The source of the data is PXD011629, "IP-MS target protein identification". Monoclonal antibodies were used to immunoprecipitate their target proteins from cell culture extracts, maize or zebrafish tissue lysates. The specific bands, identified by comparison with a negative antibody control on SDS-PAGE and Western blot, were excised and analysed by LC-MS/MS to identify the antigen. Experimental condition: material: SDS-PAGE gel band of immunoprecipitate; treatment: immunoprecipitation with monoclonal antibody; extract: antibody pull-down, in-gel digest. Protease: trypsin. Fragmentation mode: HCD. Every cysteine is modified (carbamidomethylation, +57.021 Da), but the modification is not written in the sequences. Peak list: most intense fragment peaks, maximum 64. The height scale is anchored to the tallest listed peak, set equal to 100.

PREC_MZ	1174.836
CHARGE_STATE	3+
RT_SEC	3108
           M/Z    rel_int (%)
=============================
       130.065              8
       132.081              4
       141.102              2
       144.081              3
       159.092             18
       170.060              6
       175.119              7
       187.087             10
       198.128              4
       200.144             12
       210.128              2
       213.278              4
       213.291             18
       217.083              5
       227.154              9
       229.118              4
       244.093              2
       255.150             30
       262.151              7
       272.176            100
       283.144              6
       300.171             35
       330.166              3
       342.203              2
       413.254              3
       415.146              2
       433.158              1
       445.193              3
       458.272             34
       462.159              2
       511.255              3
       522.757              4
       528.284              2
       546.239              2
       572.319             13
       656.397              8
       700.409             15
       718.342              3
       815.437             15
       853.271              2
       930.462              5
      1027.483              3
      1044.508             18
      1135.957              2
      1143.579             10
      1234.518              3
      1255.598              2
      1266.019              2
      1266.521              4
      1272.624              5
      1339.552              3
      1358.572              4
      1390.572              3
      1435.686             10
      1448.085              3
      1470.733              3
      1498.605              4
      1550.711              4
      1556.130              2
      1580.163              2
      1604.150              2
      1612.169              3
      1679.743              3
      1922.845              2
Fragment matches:
y1 +R	175.119
y2 +S	262.151
y4 +PV	458.272
y5 +N	572.319
y6 +K	700.409
y7 +D	815.437
y8 +D	930.462
y9 +N	1044.508
y9²⁺	522.757
y10 +V	1143.579
y11 +E	1272.624
y12 +Y	1435.686
y12²⁺	718.342
y13 +D	1550.711
y14 +E	1679.743
y16 +NE	1922.845
y20²⁺	1266.019
y21²⁺ +F	1339.552
y26²⁺	1612.169
b2 +WI	300.171
b3 +L	413.254
b4 +D	528.284
y9-NH3	1027.483
y11-NH3	1255.598
y18-NH3²⁺	1135.957
y26-CH4SO²⁺	1580.163
a2	272.176
internal-DT	217.083
internal-LD	229.118
internal-NE	244.093
internal-LDT	330.166
internal-ILD	342.203
internal-DTDT	433.158
internal-LDTD	445.193
internal-NEW(diox)	462.159
immonium W	159.092
y20²⁺ isotope	1266.521
Best hit: WILDTDTFNEW(diox)M(ox)NEEDYEVNDDKNPVSR (highly likely, 85%)
Mods: dioxidation on W11 and oxidation on M12 | Intensity explained: 69% | Species: Homo sapiens | Measured neutral mass: 3521.486 Da